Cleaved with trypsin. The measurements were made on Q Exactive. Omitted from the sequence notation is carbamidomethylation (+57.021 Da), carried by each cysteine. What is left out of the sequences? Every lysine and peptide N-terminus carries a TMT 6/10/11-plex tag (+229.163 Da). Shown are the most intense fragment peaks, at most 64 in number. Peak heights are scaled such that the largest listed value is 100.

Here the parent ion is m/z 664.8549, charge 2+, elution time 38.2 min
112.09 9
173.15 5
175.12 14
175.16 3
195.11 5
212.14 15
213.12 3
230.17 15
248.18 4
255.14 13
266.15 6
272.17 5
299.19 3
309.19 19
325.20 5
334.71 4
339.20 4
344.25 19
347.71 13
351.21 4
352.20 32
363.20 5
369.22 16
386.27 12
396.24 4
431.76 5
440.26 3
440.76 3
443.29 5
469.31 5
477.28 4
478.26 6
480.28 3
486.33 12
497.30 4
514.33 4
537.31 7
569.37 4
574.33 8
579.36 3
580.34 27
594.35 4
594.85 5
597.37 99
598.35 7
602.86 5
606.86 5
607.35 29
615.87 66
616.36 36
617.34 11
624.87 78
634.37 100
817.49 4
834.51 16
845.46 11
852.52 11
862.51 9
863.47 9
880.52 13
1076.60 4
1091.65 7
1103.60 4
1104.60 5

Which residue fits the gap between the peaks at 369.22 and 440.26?
Gap of 71.04 observed, consistent with residue mass 71.04 for alanine (A).

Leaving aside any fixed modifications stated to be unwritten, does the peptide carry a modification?
Yes, the peptide carries phosphorylation on T4.

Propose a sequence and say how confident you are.
  RGAT[Phospho]PPAPPR (firm)

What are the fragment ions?
- 634.37: y6+
- 597.37: b4-H3PO4+
- 615.87: prec-H3PO4++
- 352.20: y3-NH3+
- 369.22: y3+
- 230.17: tag ion
- 175.12: y1+
- 255.14: y2-NH3+
- 347.71: b5-H3PO4++
- 386.27: b1+
- 486.33: a3+
- 617.34: y6-NH3+
- 845.46: y9-H3PO4+
- 862.51: b7-H3PO4+
- 112.09: imm R-NH3
- 537.31: y5+
- 266.15: int PPA
- 272.17: y2+
- 195.11: int PP
- 431.76: b7-H3PO4++
- 443.29: b2+
- 363.20: int PPAP
- 497.30: b3-NH3+
- 396.24: b6-H3PO4++
- 514.33: b3+
- 351.21: y3-H2O+
- 480.28: b8-H3PO4++
- 440.26: y4+

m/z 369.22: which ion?
What appears at m/z 369.22 is y3+, namely the last 3 residues (PPR), charge 1+.

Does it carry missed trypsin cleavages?
1 missed, following R1.

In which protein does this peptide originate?
Sterile alpha motif domain-containing protein 1 (SAMD1, Q6SPF0), residues 104 to 113.

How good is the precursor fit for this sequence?
The deviation from the calculated m/z of 664.8555 is -0.9 ppm.